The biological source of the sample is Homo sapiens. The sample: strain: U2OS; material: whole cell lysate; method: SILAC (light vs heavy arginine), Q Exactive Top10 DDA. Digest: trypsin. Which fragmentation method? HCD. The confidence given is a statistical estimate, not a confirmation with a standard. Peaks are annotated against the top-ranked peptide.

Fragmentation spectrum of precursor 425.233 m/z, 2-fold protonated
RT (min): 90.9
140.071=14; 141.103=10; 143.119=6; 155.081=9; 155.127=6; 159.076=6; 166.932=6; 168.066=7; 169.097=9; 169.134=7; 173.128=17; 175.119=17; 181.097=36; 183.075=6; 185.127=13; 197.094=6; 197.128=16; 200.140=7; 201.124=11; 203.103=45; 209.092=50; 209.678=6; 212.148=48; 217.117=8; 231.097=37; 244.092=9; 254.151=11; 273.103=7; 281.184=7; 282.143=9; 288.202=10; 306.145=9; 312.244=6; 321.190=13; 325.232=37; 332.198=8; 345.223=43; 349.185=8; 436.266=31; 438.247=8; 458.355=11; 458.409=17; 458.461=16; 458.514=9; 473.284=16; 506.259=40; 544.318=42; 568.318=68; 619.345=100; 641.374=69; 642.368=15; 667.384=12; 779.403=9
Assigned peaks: 175.12: y1; 181.10: a2; 209.09: b2; 288.20: y2; 306.15: b3; 321.19: y6²⁺; 345.22: y3; 473.28: y4; 544.32: y5; 641.37: y6
Suggested sequence: [Gln->pyro-Glu]-QPPAQGLR, near certain, 99%
Modified residues: cyclisation to pyroglutamate on the N-terminus
Molecular formula: C37H60N12O11
Source protein: Reduced folate transporter (SLC19A1, P41440)
Location: 466-473
Taxon: Homo sapiens
Measured neutral mass: 848.451 Da
Residues whose order the peaks leave open: Q1-P2